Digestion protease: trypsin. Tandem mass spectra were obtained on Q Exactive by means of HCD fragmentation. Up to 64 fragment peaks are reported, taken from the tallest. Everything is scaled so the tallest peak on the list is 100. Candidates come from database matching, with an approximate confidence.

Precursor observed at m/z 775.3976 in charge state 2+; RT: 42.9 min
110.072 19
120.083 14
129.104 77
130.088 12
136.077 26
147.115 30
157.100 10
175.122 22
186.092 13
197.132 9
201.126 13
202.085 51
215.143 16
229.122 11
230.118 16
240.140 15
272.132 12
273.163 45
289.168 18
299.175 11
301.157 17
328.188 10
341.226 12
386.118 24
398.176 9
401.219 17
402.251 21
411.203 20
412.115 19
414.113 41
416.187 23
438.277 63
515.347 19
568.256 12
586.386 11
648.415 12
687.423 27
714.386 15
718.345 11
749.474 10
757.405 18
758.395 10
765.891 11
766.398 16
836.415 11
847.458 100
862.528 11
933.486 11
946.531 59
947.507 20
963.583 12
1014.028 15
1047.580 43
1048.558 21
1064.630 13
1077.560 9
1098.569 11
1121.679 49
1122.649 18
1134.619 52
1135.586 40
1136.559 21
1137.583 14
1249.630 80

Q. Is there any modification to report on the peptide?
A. Yes, report carbamidomethylation on C9.

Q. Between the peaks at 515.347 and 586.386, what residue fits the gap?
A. The step is 71.039; alanine (A) has residue mass 71.037 and matches it.

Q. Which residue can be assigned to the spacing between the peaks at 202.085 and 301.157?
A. The distance between the peaks is 99.072, which fits the residue mass of valine (V), 99.068.

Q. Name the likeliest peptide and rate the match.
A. SGGVDSTVC[Carbamidomethyl]TALLNR (very strong, 99%)

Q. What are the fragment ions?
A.
847.46: y7
1249.63: y11
946.53: y8
1134.62: y10
202.09: b3
1047.58: y9
687.42: y6
416.19: b5
175.12: y1
402.25: y3
515.35: y4
289.17: y2
301.16: b4
766.40: parent-H2O^2
272.13: y2-NH3
341.23: LLN internal
586.39: y5
398.18: b5-H2O

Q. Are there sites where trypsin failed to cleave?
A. Missed cleavages: none.